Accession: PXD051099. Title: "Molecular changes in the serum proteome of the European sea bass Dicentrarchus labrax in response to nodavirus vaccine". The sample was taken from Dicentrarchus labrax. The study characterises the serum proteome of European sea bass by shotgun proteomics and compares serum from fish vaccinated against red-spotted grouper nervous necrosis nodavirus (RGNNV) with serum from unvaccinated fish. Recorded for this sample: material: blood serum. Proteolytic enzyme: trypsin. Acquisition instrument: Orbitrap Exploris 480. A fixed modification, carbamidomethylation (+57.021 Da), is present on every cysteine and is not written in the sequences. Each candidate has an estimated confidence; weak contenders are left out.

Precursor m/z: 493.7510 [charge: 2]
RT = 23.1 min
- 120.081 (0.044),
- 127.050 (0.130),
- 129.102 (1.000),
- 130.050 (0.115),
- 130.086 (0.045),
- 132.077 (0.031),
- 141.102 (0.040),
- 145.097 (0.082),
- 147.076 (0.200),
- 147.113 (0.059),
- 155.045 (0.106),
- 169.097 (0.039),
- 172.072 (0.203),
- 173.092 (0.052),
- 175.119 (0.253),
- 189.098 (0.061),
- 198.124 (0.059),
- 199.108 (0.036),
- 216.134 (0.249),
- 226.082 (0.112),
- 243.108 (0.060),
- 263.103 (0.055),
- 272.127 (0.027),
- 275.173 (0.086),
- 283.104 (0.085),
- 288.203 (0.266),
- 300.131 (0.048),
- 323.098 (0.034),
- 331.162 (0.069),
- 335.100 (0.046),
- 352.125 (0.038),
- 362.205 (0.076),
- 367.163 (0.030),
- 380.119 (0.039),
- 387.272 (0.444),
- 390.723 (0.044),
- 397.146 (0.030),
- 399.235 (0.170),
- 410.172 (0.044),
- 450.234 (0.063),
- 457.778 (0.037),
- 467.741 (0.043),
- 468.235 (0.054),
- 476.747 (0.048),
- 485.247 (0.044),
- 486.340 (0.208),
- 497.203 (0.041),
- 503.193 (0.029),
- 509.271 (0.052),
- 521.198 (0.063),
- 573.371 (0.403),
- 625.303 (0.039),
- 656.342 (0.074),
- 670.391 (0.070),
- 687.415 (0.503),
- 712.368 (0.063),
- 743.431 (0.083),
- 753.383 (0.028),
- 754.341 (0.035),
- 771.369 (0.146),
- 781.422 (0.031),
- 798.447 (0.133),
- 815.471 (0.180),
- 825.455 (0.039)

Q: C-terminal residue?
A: Q = glutamine.

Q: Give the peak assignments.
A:
immonium F	120.081
y1-NH3	130.050
y1	147.076
b2-H2O	198.124
b2-NH3	199.108
b2	216.134
y2	275.173
b3	331.162
y3	362.205
y7++	450.234
parent-NH3++	485.247
y4	509.271
b5	625.303
y5	656.342
y6-NH3	754.341
y6	771.369

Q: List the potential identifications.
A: SKDFFSKQ (very strong)
Probably mixed in: GNQNSVVLR (2+), giving b2 172.072, y1 175.119, y2 288.203, b3 300.131, y3 387.272, y4 486.340, y5 573.371, y6 687.415, y7 815.471